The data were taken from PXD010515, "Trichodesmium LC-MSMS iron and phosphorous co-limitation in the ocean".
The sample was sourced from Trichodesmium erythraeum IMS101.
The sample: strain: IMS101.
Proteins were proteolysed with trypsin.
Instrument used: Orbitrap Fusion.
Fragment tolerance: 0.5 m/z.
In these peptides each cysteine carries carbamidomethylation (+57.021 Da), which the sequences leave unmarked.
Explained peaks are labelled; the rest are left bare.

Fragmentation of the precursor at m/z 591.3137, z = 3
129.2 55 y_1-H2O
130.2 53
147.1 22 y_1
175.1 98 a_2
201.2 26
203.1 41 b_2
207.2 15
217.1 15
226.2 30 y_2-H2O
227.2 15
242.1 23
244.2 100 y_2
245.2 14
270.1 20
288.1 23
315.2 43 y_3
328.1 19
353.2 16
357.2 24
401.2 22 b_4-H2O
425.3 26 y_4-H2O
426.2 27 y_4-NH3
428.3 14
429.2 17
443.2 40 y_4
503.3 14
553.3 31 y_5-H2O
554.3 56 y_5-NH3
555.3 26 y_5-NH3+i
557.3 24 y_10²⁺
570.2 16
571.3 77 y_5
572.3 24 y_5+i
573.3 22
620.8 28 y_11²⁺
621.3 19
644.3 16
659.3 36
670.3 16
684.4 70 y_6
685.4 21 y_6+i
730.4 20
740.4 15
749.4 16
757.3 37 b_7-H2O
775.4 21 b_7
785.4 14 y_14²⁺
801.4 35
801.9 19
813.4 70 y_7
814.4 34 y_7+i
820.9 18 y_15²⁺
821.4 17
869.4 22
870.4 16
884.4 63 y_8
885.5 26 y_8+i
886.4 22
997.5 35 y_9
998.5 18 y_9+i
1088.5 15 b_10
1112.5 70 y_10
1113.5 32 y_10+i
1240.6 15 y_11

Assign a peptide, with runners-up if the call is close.
1. MATDLKDLAEIQQAPK [99%]

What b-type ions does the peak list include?
b2, b7 and b10.